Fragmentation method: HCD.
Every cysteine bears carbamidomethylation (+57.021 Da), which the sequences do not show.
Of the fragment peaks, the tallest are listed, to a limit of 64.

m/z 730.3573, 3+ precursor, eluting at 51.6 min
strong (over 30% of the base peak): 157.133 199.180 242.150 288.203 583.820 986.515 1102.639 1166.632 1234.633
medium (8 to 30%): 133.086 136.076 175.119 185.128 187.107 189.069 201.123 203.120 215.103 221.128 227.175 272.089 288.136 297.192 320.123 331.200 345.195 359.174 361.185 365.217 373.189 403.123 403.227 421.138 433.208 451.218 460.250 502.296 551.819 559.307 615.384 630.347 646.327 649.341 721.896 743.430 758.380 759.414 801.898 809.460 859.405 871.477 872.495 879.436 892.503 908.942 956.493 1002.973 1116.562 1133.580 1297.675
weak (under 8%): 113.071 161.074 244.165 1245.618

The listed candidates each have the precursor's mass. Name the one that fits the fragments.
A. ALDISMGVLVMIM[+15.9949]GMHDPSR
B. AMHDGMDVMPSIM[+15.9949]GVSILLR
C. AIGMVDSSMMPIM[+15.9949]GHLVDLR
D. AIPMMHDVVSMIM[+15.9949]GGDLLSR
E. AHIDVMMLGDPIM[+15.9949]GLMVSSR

Answer: C

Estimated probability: 0.99
Ion assignments: 157.133 -> a2, 161.074 -> GM-CO internal, 175.119 -> y1, 185.128 -> b2, 187.107 -> VD-CO internal, 189.069 -> GM internal, 215.103 -> VD internal, 242.150 -> b3, 288.136 -> GMV internal, 288.203 -> y2, 345.195 -> a4, 373.189 -> b4, 403.227 -> y3, 421.138 -> DSSM internal, 502.296 -> y4, 551.819 -> y10-CH4SO++, 583.820 -> y10++, 615.384 -> y5, 649.341 -> y11++, 758.380 -> y13++, 801.898 -> y14++, 809.460 -> y7, 859.405 -> y15++, 892.503 -> y8-CH4SO, 908.942 -> y16++, 956.493 -> y8, 1002.973 -> y18++, 1102.639 -> y10-CH4SO, 1166.632 -> y10, 1297.675 -> y11